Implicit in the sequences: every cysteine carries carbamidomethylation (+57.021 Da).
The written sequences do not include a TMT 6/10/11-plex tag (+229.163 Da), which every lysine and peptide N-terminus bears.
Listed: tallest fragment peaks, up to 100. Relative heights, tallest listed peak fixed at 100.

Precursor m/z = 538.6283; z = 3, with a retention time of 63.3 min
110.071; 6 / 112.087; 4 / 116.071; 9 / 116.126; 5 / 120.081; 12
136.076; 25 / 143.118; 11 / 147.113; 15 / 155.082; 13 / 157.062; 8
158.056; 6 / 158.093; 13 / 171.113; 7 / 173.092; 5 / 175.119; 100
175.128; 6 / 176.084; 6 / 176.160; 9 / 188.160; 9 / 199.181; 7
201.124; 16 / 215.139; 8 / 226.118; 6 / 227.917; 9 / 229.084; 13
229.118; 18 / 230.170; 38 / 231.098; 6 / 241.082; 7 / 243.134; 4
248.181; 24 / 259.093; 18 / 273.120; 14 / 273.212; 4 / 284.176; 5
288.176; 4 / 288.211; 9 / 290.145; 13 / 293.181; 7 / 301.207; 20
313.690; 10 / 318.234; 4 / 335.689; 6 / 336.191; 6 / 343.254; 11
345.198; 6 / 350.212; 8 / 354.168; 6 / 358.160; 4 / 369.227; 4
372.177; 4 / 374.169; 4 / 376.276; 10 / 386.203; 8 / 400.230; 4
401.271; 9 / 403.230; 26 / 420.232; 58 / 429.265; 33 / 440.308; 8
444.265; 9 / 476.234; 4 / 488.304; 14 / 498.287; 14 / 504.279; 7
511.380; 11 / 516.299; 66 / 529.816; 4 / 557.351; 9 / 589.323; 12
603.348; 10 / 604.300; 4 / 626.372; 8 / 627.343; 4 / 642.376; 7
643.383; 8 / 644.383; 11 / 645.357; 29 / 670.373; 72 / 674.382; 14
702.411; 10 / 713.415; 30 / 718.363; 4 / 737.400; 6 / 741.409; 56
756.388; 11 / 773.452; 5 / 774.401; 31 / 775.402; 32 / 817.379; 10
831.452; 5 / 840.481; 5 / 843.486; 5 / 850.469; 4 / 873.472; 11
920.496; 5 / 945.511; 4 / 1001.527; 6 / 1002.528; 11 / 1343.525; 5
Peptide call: AQSPGAVEEILDR (confidence 0.99)
Modifications: only the fixed ones
Elemental formula: C66[13C]4H117N18[15N]O24
Calculated monoisotopic mass: 1612.8623 Da
Explained intensity: 58%
Taxon: Homo sapiens
Residues whose order the peaks leave open: E9-I10
Assigned peaks: 175.119 = y1 | 290.145 = y2 | 403.230 = y3 | 645.357 = y5 | 774.401 = y6 | 873.472 = y7 | 1001.527 = y9 | 301.207 = b1 | 429.265 = b2 | 516.299 = b3 | 670.373 = b5 | 741.409 = b6 | 840.481 = b7 | 158.093 = y1-NH3 | 273.120 = y2-NH3 | 386.203 = y3-NH3 | 627.343 = y5-H2O | 756.388 = y6-H2O | 498.287 = b3-H2O | 273.212 = a1 | 401.271 = a2 | 488.304 = a3 | 642.376 = a5 | 713.415 = a6 | 143.118 = AV-CO internal | 155.082 = PG internal | 171.113 = AV internal | 201.124 = VE-CO internal | 215.139 = EI-CO internal | 226.118 = PGA internal | 229.118 = VE internal | 231.098 = EE-CO internal | 241.082 = EE-H2O internal | 243.134 = EI internal | 259.093 = EE internal | 354.168 = EEI-H2O internal | 358.160 = VEE internal | 372.177 = EEI internal | 112.087 = Imm-R-NH3 | 230.170 = intact tag

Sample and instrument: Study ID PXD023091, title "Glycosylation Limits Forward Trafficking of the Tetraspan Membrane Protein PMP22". This one is from Homo sapiens. The enzyme used for digestion was trypsin. The technique used to fragment the peptides was HCD.